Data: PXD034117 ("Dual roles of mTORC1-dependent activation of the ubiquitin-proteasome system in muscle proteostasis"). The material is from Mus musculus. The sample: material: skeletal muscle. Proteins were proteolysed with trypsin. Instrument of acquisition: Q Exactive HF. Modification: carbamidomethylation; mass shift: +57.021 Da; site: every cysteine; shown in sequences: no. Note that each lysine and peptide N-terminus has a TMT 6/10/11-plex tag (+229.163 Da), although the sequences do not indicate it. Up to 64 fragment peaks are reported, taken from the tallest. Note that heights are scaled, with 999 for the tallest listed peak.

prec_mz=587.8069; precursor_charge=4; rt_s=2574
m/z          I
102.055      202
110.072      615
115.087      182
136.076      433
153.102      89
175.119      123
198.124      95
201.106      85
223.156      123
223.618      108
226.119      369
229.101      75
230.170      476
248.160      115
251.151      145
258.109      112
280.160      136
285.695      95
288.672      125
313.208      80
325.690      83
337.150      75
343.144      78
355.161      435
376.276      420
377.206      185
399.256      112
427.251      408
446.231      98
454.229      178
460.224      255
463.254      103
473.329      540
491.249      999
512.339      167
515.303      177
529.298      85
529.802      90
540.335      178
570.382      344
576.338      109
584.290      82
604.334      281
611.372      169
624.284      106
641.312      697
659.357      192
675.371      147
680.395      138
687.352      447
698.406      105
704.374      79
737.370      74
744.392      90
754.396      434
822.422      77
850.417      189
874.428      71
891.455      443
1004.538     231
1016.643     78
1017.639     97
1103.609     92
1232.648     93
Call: M[+15.9949]NLASEPQEVLHIGSAHNR
Assignment confidence: 0.99
Other contenders: n/a
Formula: C96[13C]4H163N30[15N]O32S | Calculated mass: 2347.1906 Da | Precursor mass error: +3.4 ppm | Intensity explained: 61% | Backbone bonds with an ion: 13 of 18 | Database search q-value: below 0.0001 | Protein match: PDZ and LIM domain protein 1 (Pdlim1, O70400) | Stretches of unproven order: S5-Q8, S15-H17
Peak annotations: {"imm. E": 102.055, "imm. H": 110.072, "y1": 175.119, "int(PQ-CO)": 198.124, "int(LH-CO)": 223.156, "int(PQ)": 226.119, "tag ion": 230.170, "int(LH)": 251.151, "int(QE)": 258.109, "int(EPQ-H2O)": 337.150, "int(EPQ)": 355.161, "b1": 377.206, "b2-CH4SO": 427.251, "y8^2+": 446.231, "int(PQEV)": 454.229, "a2": 463.254, "b2": 491.249, "b3-CH4SO": 540.335, "a3": 576.338, "y5": 584.290, "b3": 604.334, "b4-CH4SO": 611.372, "y6-NH3": 624.284, "y6": 641.312, "b4": 675.371, "b17^3+": 687.352, "b5-CH4SO": 698.406, "int(PQEVLH)": 704.374, "y7-NH3": 737.370, "b5-H2O": 744.392, "y7": 754.396, "y9": 1004.538, "y10": 1103.609, "y11": 1232.648}